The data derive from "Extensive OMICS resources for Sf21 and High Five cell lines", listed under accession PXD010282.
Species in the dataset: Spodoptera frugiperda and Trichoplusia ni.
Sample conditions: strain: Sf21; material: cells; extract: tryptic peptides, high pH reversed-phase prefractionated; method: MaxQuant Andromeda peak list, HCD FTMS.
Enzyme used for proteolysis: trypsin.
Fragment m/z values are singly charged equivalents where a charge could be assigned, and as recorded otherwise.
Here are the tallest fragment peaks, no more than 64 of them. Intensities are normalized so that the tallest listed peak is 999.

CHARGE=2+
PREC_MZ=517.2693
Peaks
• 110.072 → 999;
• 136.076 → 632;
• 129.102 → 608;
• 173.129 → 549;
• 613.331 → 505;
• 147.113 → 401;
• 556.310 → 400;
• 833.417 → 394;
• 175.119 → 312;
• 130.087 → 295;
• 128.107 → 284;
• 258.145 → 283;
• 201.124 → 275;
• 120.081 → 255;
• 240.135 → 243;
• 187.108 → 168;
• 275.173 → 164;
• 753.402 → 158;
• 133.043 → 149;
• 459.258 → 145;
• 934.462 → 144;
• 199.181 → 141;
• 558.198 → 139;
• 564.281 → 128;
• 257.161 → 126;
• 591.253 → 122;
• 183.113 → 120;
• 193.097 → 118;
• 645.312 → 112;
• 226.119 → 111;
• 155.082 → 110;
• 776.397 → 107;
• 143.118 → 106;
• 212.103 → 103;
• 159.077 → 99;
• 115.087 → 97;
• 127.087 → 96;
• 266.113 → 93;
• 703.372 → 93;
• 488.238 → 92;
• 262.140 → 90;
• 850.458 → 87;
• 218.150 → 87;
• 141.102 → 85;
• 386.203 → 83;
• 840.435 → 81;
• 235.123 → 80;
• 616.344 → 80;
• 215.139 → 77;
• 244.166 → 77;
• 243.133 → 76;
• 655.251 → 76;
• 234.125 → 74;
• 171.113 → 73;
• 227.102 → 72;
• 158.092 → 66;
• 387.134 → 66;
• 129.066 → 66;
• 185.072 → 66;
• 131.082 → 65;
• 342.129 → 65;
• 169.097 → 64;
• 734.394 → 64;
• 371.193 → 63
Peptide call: VTGYGPPNTK
How sure: firm
Other possibilities: none
Modified residues: none | Formula: C46H72N12O15 | Theoretical neutral mass: 1032.5240 Da | Error: +0.0 ppm | Intensity explained: 45% | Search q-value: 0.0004 | Order not fixed by the main ion series: P7-T9
Interpreted peaks:
  129.102 y1-H2O
  130.087 y1-NH3
  136.076 imm. Y
  147.113 y1
  173.129 a2
  183.113 b2-H2O
  201.124 b2
  240.135 b3-H2O
  258.145 b3
  459.258 y4
  556.310 y5
  613.331 y6
  776.397 y7
  833.417 y8
  934.462 y9